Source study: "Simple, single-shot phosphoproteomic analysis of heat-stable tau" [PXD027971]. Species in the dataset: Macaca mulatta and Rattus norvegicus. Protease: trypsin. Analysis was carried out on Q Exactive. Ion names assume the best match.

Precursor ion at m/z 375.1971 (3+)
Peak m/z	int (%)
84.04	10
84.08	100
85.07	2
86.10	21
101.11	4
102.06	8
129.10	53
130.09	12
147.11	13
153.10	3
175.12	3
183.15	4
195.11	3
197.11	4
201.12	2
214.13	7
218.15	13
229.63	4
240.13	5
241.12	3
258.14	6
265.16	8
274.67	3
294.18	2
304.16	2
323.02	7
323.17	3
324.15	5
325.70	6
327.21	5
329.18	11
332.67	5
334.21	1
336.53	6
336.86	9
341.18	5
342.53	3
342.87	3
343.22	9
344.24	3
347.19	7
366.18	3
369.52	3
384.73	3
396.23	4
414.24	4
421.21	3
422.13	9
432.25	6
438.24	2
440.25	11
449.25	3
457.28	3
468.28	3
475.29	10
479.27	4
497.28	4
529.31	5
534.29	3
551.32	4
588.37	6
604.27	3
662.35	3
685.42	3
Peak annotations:
- y1, 147.11
- y2, 218.15
- y3, 347.19
- y4, 475.29
- y5, 588.37
- y6, 685.42
- y6²⁺, 343.22
- b2, 258.14
- y1-H2O, 129.10
- y1-NH3, 130.09
- y2-NH3, 201.12
- y3-H2O, 329.18
- y4-H2O, 457.28
- y4-NH3²⁺, 229.63
- y6-H2O²⁺, 334.21
- y7-H3PO4²⁺, 384.73
- y8-H3PO4²⁺, 449.25
- b2-H2O, 240.13
- b2-NH3, 241.12
- b3-H3PO4, 341.18
- b3-NH3, 422.13
- b4-H3PO4, 438.24
- b5-H3PO4, 551.32
- b8-H3PO4²⁺, 440.25
- a1, 101.11
- parent-H3PO4³⁺, 342.53
- parent-NH3³⁺, 369.52
- internal PLKE, 468.28
- imm E-H2O, 84.04
- imm K-NH3, 84.08
- imm L/I, 86.10
- imm E, 102.06
- parent-H3PO4³⁺ iso1, 342.87
Call: KET[+79.9663]PLKEAK
Probability: 99%
Modified residues: phosphorylation on T3
Monoisotopic mass: 1122.5686 Da
Share of listed intensity explained: 73%
Backbone bonds with an ion: 7 of 8
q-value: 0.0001
Measured neutral mass: 1122.569 Da